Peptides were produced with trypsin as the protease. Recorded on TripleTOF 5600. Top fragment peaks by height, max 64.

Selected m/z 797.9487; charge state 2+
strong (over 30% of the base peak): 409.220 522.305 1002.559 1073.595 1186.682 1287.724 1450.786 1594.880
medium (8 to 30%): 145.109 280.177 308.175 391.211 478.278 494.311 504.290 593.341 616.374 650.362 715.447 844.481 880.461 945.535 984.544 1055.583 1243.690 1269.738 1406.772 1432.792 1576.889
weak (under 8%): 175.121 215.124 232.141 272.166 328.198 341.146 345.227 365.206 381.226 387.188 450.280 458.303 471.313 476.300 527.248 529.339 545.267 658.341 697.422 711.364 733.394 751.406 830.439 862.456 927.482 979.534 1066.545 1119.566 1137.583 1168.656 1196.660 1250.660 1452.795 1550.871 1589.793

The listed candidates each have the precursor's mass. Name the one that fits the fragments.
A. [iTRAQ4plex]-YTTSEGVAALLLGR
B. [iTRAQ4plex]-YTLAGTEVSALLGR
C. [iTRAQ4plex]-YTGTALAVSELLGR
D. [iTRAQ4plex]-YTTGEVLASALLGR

B = [iTRAQ4plex]-YTLAGTEVSALLGR.

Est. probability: 99%
Annotated peaks: whole tag (145.11), y1 (175.12), y2 (232.14), a1 (280.18), b1 (308.18), y3-NH3 (328.20), y3 (345.23), a2 (381.23), internal GTEV (387.19), b2-H2O (391.21), b2 (409.22), y4 (458.30), a3 (494.31), b3-H2O (504.29), b3 (522.31), y5 (529.34), b4 (593.34), y6 (616.37), b5 (650.36), y7-H2O (697.42), y7 (715.45), b6-H2O (733.39), b6 (751.41), y8 (844.48), b7-H2O (862.46), b7 (880.46), y9 (945.54), b8 (979.53), y10-H2O (984.54), y10 (1002.56), y11-H2O (1055.58), b9 (1066.55), y11 (1073.60), b10-H2O (1119.57), b10 (1137.58), y12-H2O (1168.66), y12 (1186.68), b11 (1250.66), y13-H2O (1269.74), y13 (1287.72), parent (1594.88)